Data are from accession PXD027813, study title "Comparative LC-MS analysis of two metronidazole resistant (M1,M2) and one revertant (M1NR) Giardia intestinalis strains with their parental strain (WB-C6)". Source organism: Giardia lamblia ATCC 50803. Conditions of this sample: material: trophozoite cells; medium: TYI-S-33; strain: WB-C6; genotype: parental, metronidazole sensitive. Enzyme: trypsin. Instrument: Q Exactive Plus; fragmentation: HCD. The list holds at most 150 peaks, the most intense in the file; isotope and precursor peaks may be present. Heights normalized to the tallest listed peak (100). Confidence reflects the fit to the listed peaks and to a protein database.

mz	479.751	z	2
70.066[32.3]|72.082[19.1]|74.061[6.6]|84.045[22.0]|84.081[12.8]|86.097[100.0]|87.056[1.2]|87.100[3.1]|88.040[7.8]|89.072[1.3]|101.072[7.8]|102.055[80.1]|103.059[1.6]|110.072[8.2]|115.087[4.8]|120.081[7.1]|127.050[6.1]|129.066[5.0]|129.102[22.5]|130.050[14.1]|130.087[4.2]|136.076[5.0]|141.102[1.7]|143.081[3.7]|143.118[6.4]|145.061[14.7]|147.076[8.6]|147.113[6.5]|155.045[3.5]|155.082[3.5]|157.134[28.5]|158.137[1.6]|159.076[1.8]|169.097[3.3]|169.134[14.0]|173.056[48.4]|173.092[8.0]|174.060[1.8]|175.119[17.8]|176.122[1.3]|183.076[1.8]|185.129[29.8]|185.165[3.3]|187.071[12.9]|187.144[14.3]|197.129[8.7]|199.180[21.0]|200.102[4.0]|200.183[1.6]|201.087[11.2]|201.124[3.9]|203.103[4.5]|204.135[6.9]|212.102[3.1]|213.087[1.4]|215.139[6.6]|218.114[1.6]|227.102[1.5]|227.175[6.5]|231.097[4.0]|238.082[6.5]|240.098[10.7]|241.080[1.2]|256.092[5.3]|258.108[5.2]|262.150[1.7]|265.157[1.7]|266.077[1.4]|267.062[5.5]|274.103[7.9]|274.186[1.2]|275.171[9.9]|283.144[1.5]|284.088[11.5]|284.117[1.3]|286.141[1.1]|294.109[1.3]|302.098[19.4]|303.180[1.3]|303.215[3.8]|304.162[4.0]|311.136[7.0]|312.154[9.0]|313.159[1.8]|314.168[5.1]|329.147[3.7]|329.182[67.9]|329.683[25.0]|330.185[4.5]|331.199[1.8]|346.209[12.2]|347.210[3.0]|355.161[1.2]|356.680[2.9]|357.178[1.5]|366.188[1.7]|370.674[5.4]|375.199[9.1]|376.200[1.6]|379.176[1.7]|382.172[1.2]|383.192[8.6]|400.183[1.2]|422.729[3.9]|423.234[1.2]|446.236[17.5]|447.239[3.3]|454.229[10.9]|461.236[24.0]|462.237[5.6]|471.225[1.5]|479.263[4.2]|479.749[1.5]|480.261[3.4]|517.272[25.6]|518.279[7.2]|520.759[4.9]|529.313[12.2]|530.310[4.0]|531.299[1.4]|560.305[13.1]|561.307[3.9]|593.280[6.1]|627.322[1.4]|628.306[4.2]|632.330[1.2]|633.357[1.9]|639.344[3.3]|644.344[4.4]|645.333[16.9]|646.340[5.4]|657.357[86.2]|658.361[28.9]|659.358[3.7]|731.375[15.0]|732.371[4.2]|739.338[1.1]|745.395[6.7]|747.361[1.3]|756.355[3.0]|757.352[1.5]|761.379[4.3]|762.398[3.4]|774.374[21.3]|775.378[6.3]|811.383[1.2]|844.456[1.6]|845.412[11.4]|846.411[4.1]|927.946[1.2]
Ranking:
1. LAEQAAAER (very strong, 99%)
Molecular formula: C39H67N13O15
Theoretical neutral mass: 957.4880 Da
Backbone bonds with an ion: 8 of 8
From protein: Ankyrin repeat protein 1 (GL50803_0017053, A8BNS7)
Neutral mass: 957.487 Da
Order taken from the database: none
Annotation:
mz,ion
84.045,Imm-E-H2O
86.097,Imm-L/I
87.100,Imm-L/I M+1
101.072,Imm-Q
102.055,Imm-E
103.059,Imm-E M+1
157.134,a2
158.137,a2 M+1
175.119,y1
176.122,y1 M+1
185.129,b2
304.162,y2
311.136,internal AEQ-H2O
314.168,b3
329.147,internal AEQ
375.199,y3
376.200,y3 M+1
379.176,y7-NH3(2+)
400.183,internal AEQA
446.236,y4
447.239,y4 M+1
479.749,parent(2+)
517.272,y5
518.279,y5 M+1
627.322,y6-H2O
628.306,y6-NH3
645.333,y6
646.340,y6 M+1
774.374,y7
775.378,y7 M+1
845.412,y8
846.411,y8 M+1